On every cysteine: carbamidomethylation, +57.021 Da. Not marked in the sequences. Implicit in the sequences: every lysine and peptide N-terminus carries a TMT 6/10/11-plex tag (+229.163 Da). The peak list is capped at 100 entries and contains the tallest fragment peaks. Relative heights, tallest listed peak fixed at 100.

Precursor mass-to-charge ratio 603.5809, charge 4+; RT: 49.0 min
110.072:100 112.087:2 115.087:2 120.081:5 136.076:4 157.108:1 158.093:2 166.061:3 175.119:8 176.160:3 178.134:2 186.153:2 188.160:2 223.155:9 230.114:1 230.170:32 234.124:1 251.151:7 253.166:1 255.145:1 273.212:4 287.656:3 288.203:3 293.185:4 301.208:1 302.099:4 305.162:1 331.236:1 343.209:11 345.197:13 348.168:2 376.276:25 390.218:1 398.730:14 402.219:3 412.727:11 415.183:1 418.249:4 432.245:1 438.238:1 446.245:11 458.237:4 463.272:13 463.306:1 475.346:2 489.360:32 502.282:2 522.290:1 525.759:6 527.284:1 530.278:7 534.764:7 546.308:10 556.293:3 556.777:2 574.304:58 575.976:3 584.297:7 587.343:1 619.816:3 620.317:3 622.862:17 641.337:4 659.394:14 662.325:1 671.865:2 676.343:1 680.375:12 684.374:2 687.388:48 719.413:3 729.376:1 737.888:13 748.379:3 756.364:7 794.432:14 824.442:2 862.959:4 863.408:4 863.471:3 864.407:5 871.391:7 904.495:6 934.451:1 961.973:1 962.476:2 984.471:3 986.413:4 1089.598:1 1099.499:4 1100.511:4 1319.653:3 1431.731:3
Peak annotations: immonium H = 110.072; immonium R-NH3 = 112.087; internal LH-CO = 223.155; internal TQ = 230.114; whole tag = 230.170; internal LH = 251.151; internal DDA = 302.099; b1 = 345.197; y1 = 376.276; b5++ = 412.727; internal LDDA = 415.183; a2 = 418.249; b2 = 446.245; y2 = 489.360; a3 = 546.308; b3-H2O = 556.293; b3 = 574.304; b8++ = 584.297; y8++ = 587.343; b9++ = 619.816; b9++ isotope = 620.317; y9++ = 622.862; a4 = 659.394; y10-NH3++ = 671.865; y10++ = 680.375; b4 = 687.388; y4 = 719.413; y11-NH3++ = 729.376; y11++ = 737.888; y12++ = 794.432; b5 = 824.442; y13++ = 862.959; y6 = 904.495; b15++ = 961.973; b15++ isotope = 962.476
ID: DTQLHLDDALRGQDDLK
P(correct): 99%
Formula: C97[13C]8H173N27[15N]2O35
Error: +3.6 ppm
Explained intensity: 71%
Bond coverage: 13 of 16
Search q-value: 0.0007
Source protein: Myosin-4 (Myh4, Q5SX39)
Position in protein: 1656-1672
Observed mass: 2410.294 Da

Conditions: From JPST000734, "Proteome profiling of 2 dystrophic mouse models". Source organism: Mus musculus. Recorded for this sample: strain: C57BL/6 background; material: tibialis anterior muscle; health: mixed: healthy and Duchenne muscular dystrophy models; time: 16 weeks of age; multiplexed genotypes: wild type, mdx, mdx52 (3 mice each); fraction: IEF fraction 28. For digestion, trypsin was used. MS instrument: Q Exactive | fragmentation: HCD.